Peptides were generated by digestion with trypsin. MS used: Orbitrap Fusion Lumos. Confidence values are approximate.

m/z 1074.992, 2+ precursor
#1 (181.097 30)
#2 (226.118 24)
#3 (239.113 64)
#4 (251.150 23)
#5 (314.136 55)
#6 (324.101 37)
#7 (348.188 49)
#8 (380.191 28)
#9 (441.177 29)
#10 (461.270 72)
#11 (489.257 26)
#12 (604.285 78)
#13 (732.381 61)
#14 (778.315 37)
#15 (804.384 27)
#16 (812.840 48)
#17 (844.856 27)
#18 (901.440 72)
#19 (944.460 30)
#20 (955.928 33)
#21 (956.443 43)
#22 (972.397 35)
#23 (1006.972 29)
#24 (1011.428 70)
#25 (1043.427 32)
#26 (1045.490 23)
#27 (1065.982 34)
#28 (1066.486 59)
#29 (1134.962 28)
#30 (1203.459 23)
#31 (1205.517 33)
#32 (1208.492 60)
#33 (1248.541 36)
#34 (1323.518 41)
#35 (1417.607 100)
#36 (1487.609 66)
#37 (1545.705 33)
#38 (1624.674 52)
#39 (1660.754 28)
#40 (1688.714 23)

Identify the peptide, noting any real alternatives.
HTHIDKPDC(+57.02)SGPPMDISNK (confident)

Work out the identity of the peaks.
- b_2, 239.113
- int. HI, 251.150
- y_3, 348.188
- int. PPMD, 441.177
- y_4, 461.270
- b_4, 489.257
- b_5, 604.285
- b_6, 732.381
- y_7, 804.384
- b_15^2, 844.856
- y_8, 901.440
- b_8, 944.460
- y_17^2, 955.928
- y_10, 1045.490
- precursor-H2O^2, 1065.982
- precursor-NH3^2, 1066.486
- y_11, 1205.517
- b_11, 1248.541
- y_13, 1417.607
- y_14, 1545.705
- y_15, 1660.754
- b_15, 1688.714

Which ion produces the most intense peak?
The m/z 1417.607 peak is y_13, meaning the last 13 residues (PDCSGPPMDISNK), charge 1+.